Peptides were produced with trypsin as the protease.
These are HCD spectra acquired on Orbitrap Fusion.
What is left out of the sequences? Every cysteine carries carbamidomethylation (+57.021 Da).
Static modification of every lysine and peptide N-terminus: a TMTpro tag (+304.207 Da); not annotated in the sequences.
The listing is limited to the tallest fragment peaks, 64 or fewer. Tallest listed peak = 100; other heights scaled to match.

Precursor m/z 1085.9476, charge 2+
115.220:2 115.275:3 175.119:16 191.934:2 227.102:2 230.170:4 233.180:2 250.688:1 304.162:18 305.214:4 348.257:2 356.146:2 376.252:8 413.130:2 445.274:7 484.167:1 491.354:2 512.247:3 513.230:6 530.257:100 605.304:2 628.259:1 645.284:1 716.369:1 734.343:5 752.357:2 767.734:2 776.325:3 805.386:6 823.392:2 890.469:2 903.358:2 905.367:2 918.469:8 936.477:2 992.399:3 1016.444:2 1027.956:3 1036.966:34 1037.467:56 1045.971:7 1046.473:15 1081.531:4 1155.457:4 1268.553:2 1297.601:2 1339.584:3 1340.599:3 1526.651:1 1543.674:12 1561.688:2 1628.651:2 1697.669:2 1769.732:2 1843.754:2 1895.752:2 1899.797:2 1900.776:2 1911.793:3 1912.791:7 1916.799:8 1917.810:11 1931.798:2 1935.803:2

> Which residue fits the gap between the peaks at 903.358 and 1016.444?
The two peaks differ by 113.086; this matches leucine or isoleucine (L/I), residue mass 113.084.

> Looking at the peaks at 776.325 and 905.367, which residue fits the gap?
The difference is 129.042, which corresponds to glutamate (E), residue mass 129.043.

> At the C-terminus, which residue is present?
Arginine (R)

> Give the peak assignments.
530.257 y4; 1037.467 p-H3PO4++ isotope; 1036.966 p-H3PO4++; 304.162 y2; 175.119 y1; 1543.674 b11-H3PO4; 376.252 b1; 918.469 b6-H3PO4; 445.274 b2-H3PO4; 805.386 b5-H3PO4; 513.230 y4-NH3; 734.343 b4-H3PO4; 305.214 cleaved tag; 1155.457 y9; 1081.531 b7-H3PO4; 512.247 y4-H2O; 992.399 y8; 1339.584 y11; 776.325 y6; 1297.601 b9-H3PO4; 1268.553 y10; 348.257 a1; 227.102 internal PE; 903.358 b5; 1016.444 b6; 356.146 internal PEE; 1628.651 y13; 905.367 y7; 1697.669 y14-H3PO4; 605.304 b3-H3PO4; 628.259 y5-NH3; 645.284 y5

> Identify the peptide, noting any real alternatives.
AS(+79.97)CEALYSEMDPEER
How sure: 0.99
Alternative assignments: none

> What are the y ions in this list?
y1, y2, y4, y5, y6, y7, y8, y9, y10, y11 and y13.

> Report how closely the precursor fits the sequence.
The m/z should be 1085.9533 in theory, so the error is -5.2 ppm.